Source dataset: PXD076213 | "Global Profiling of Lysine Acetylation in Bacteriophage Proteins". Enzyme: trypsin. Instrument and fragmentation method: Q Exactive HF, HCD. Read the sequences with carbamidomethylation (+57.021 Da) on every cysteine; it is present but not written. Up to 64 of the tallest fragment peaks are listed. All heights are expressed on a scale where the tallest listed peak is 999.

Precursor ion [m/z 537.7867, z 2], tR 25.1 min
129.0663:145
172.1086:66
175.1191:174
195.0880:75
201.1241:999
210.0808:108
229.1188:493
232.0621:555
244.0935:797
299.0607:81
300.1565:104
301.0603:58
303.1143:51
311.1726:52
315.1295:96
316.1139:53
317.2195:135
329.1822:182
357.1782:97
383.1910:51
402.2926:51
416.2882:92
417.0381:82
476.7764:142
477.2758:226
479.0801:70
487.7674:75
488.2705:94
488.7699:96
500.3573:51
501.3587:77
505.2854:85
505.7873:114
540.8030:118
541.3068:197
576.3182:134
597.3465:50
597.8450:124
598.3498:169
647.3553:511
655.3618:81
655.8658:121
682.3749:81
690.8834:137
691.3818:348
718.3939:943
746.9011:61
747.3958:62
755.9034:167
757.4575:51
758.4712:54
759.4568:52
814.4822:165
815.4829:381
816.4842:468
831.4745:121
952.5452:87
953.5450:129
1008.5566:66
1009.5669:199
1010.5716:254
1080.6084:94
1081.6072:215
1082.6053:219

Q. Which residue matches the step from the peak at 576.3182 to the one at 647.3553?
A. Measured gap 71.0371 versus residue mass 71.0371: a match to alanine (A).

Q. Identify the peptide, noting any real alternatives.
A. {"AGDIAACVGLK": "99%"}

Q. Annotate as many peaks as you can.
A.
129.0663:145 [b2]
172.1086:66 [?]
175.1191:174 [?]
195.0880:75 [?]
201.1241:999 [?]
210.0808:108 [?]
229.1188:493 [?]
232.0621:555 [?]
244.0935:797 [b3]
299.0607:81 [?]
300.1565:104 [?]
301.0603:58 [?]
303.1143:51 [internal-AAC]
311.1726:52 [?]
315.1295:96 [?]
316.1139:53 [?]
317.2195:135 [y3]
329.1822:182 [a4]
357.1782:97 [b4]
383.1910:51 [?]
402.2926:51 [?]
416.2882:92 [y4]
417.0381:82 [?]
476.7764:142 [?]
477.2758:226 [?]
479.0801:70 [?]
487.7674:75 [?]
488.2705:94 [?]
488.7699:96 [?]
500.3573:51 [?]
501.3587:77 [?]
505.2854:85 [?]
505.7873:114 [?]
540.8030:118 [?]
541.3068:197 [?]
576.3182:134 [y5]
597.3465:50 [?]
597.8450:124 [?]
598.3498:169 [?]
647.3553:511 [y6]
655.3618:81 [?]
655.8658:121 [?]
682.3749:81 [?]
690.8834:137 [?]
691.3818:348 [?]
718.3939:943 [y7]
746.9011:61 [?]
747.3958:62 [?]
755.9034:167 [?]
757.4575:51 [?]
758.4712:54 [?]
759.4568:52 [?]
814.4822:165 [?]
815.4829:381 [?]
816.4842:468 [?]
831.4745:121 [y8]
952.5452:87 [?]
953.5450:129 [?]
1008.5566:66 [?]
1009.5669:199 [?]
1010.5716:254 [?]
1080.6084:94 [?]
1081.6072:215 [?]
1082.6053:219 [?]
Probable co-eluting peptide: VEADIAGHGQEVLIR [z=3] - y1 175.1191, b2 229.1188, b3 300.1565, y4 500.3573, y6 757.4575, y7 814.4822, y9 1008.5566